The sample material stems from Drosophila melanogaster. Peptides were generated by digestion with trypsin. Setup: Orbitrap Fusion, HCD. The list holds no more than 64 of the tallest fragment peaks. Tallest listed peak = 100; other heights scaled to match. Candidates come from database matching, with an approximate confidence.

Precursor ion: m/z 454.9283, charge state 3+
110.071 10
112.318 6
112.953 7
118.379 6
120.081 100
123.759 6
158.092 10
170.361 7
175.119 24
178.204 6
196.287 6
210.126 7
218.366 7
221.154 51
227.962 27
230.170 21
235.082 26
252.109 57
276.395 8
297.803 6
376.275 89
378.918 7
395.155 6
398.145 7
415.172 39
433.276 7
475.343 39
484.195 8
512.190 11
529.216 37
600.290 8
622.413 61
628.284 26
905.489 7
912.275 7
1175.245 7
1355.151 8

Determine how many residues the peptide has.
Residues: 9.

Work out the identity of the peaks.
- Imm-H, 110.071
- Imm-F, 120.081
- tag ion, 230.170
- b2-NH3, 235.082
- b2, 252.109
- y1, 376.275
- b3-NH3, 398.145
- b3, 415.172
- y2, 475.343
- b4-NH3, 512.190
- b4, 529.216
- a5, 600.290
- y3, 622.413
- b5, 628.284

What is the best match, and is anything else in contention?
NHYNVLFVK(+229.16) (almost certain)

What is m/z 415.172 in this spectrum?
The ion at m/z 415.172 is b3, corresponding to the first 3 residues (NHY), charge 1+.

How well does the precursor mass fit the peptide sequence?
Calculated m/z 454.9292 implies an error of -2.0 ppm.